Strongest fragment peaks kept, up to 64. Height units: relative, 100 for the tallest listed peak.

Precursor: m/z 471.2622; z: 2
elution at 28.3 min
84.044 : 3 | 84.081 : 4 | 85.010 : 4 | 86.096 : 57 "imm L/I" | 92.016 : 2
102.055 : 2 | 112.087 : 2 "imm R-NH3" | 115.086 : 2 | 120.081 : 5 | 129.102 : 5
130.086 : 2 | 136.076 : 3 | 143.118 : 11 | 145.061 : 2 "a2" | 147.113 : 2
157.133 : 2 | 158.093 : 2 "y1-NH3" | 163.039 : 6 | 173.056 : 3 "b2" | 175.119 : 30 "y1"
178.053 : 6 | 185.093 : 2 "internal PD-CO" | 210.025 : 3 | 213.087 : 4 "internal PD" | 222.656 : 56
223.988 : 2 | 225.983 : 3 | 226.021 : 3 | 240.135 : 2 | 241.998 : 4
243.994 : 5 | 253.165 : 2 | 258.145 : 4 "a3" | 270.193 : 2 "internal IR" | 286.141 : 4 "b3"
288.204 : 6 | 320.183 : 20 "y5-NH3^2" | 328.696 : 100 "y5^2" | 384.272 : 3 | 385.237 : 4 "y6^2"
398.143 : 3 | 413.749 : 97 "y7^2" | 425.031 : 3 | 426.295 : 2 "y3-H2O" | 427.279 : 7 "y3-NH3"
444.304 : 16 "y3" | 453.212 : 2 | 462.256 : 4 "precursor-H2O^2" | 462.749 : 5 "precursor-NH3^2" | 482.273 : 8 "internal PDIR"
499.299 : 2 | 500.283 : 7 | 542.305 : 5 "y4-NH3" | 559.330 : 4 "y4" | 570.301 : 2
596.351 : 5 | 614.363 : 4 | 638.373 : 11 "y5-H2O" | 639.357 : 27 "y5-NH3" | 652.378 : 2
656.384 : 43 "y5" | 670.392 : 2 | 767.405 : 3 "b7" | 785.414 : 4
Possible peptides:
1. DGIPDIRR, 98%
PTMs: none; Elemental formula: C39H68N14O13; Calculated mass: 940.5090 Da; Taxon: Pisum sativum; Residues whose order the peaks leave open: I6-R7

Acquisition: Organism: Lathyrus oleraceus. Experimental condition: material: chloroplast membrane fraction; extract: sucrose gradient membrane fraction, in-gel tryptic digest. Digestion enzyme: trypsin. Measured on Orbitrap Eclipse.